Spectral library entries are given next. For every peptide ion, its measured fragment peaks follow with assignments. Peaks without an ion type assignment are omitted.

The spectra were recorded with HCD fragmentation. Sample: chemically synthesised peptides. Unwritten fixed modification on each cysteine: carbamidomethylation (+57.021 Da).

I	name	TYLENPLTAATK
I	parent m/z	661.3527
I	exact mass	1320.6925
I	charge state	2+
# m/e;Intensity (%);label
136.076;1;imm(Y)
147.113;5;y1
215.139;1;internal-LT
237.123;75;a2
243.134;8;internal-LE
248.160;9;y2
265.118;100;b2
277.155;1;internal-YL
319.197;10;y3
357.177;7;internal-LEN
360.192;1;b3-H2O
378.202;37;b3
390.235;9;y4
406.197;2;internal-YLE
408.233;2;y8++
479.250;4;a4
489.233;2;b4-H2O
491.282;9;y5
507.245;24;b4
520.292;1;y10-H2O++
529.298;43;y10++
593.292;2;a5
603.276;4;b5-H2O
604.263;5;b5-NH3
604.368;2;y6
610.829;11;y11++
621.288;20;b5
652.349;17;precursor-H2O++
652.844;20;precursor-NH3++
701.419;65;y7
718.338;1;b6
814.399;2;b7-NH3
815.462;55;y8
831.428;2;b7
914.454;1;b8-H2O
926.492;2;y9-H2O
932.471;3;b8
944.504;63;y9
985.502;2;b9-H2O
1003.515;2;b9
1057.589;97;y10
1074.552;2;b10
1175.597;2;b11
Probability: 99%

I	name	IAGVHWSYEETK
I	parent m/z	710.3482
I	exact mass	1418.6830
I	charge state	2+
# m/e;Intensity (%);label
129.102;13;y1-H2O
130.085;6;y1-NH3
147.112;14;y1
157.134;6;a2
185.128;15;b2
242.150;20;b3
248.160;73;y2
313.222;31;a4
341.218;22;b4
377.202;16;y3
450.282;16;a5
478.278;58;b5
540.245;73;y8++
589.774;12;y9++
618.289;100;y10++
653.804;59;y11++
664.355;39;b6
701.344;100;precursor-H2O++
751.395;7;b7
756.343;39;y6
942.418;65;y7
1043.501;14;b9
1079.478;82;y8
1172.538;73;b10
1235.567;14;y10
1273.567;17;b11
Probability: 99%

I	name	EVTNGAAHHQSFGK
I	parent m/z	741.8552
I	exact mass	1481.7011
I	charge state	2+
# m/e;Intensity (%);label
129.102;3;y1-H2O
201.122;14;a2
204.133;12;y2
229.117;11;b2
438.233;13;y4
566.291;12;y5
577.277;18;y11++
627.801;52;y12++
677.331;8;y13++
703.349;16;y6
732.852;100;precursor-H2O++
840.413;15;y7
911.442;19;y8
1039.505;13;y10
1045.482;9;b10
1153.559;10;y11
1254.606;11;y12
Probability: 99%

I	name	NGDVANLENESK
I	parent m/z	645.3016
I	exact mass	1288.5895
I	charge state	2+
# m/e;Intensity (%);label
144.077;7;a2
147.113;5;y1
172.071;56;b2
215.103;3;internal-DV
234.145;16;y2
269.088;7;b3-H2O
270.071;10;b3-NH3
272.123;5;internal-GDV
287.098;100;b3
358.172;12;a4
363.188;10;y3
368.155;5;b4-H2O
369.141;9;b4-NH3
386.166;43;b4
429.209;5;a5
439.193;4;b5-H2O
440.176;16;b5-NH3
457.203;22;b5
477.230;13;y4
502.256;4;y9++
554.220;12;b6-NH3
571.246;7;b6
589.250;3;y5-NH3
606.272;20;y5
636.295;17;precursor-H2O++
636.788;34;precursor-NH3++
667.303;10;b7-NH3
684.332;9;b7
719.356;21;y6
796.346;5;b8-NH3
813.371;5;b8
816.372;4;y7-NH3
833.397;51;y7
887.418;5;y8-NH3
904.436;96;y8
1003.504;35;y9
1118.534;12;y10
1175.545;4;y11
Probability: 99%